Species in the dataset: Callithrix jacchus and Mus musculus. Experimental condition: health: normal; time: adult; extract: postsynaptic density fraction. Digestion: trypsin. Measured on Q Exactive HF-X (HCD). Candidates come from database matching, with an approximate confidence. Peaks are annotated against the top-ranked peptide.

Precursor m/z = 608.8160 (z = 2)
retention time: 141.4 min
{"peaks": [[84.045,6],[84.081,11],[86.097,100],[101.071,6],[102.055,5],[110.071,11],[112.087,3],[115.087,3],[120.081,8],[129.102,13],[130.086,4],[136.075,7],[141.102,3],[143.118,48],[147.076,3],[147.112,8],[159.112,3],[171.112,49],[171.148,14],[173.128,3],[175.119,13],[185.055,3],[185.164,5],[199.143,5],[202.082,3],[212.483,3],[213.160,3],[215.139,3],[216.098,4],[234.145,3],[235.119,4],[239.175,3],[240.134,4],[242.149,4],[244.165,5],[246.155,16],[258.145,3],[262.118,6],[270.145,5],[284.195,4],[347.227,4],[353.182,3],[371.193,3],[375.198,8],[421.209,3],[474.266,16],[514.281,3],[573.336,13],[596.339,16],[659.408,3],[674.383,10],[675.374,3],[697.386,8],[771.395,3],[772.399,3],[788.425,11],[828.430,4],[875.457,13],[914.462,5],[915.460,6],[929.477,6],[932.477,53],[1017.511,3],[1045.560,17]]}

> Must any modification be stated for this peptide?
Nope.

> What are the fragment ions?
84.081: K-NH3 immonium
86.097: L/I immonium
129.102: y1-H2O
130.086: y1-NH3
147.076: a2
147.112: y1
244.165: y2
270.145: b3-H2O
353.182: int PPAS
371.193: b4-H2O
596.339: y6
697.386: y7
828.430: y8
929.477: y9

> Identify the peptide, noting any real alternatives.
SSITMTPPASPK
Probability: 99%

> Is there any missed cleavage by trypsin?
It has none.

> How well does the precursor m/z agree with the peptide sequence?
The error is +0.4 ppm relative to the theoretical m/z of 608.8157.

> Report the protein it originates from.
Ankyrin 3 (ANK3, F7D3K5, Callithrix jacchus), residues 1646 to 1657 (other genes whose proteins hold it: 1).

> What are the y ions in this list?
y1, y2, y6, y7, y8 and y9.